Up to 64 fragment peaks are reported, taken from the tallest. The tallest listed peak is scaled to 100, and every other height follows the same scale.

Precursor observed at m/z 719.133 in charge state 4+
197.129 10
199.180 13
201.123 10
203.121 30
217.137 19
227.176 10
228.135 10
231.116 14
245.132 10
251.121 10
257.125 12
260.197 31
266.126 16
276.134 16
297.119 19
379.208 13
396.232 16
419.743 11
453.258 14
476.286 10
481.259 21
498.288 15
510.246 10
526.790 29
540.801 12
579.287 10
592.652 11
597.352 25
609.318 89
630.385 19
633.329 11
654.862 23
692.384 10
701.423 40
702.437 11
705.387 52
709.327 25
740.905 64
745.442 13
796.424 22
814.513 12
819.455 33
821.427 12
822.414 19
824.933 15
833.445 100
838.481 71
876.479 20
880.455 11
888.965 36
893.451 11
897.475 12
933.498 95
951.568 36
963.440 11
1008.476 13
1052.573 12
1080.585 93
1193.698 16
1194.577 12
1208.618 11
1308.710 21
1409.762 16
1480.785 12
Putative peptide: VMIHQPLGGFQGQATDIEIHAQEILK (confidence 99%)
PTMs: none; Theoretical neutral mass: 2872.4905 Da; Cleavages seen: 17 of 25; Neutral mass: 2872.503 Da; Order not fixed by the main ion series: V1-M2, I3-H4, P6-L7, F10-Q11, I17-E18, Q22-I24, L25-K26
Peaks accounted for:
y(15)²⁺: 833.45
b(9): 933.50
b(5): 609.32
y(7): 838.48
y(13)²⁺: 740.91
y(12)²⁺: 705.39
y(6): 701.42
y(8): 951.57
b(7): 819.46
y(2): 260.20
a(2): 203.12
y(10)²⁺: 597.35
y(11)²⁺: 654.86
y(14)-NH3²⁺: 796.42
b(4): 481.26
y(11): 1308.71
b(8): 876.48
int MI-CO: 217.14
y(5): 630.39
y(12): 1409.76
y(10): 1193.70
int HQ: 266.13
int FQ: 276.13
y(15)-NH3²⁺: 824.93
a(4): 453.26
b(2): 231.12
int IHQ: 379.21
int IL-CO: 199.18
int GQA: 257.13
y(13): 1480.79
b(12)²⁺: 633.33
y(7)²⁺: 419.74
y(6)+i: 702.44
b(11): 1208.62
int IL: 227.18
int MI: 245.13
int LGG: 228.14
y(8)²⁺: 476.29
int MIHQ: 510.25

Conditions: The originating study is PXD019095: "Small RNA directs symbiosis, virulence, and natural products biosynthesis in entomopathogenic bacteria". Species sampled: Photorhabdus laumondii. Cell pellets lysed in deoxycholate buffer, reduced with TCEP, alkylated with chloroacetamide, trypsin digested, desalted on C18 spin columns; nanoLC C18 30 min gradient on Q Exactive Plus, label-free quantification. Proteins were subjected to digestion with trypsin.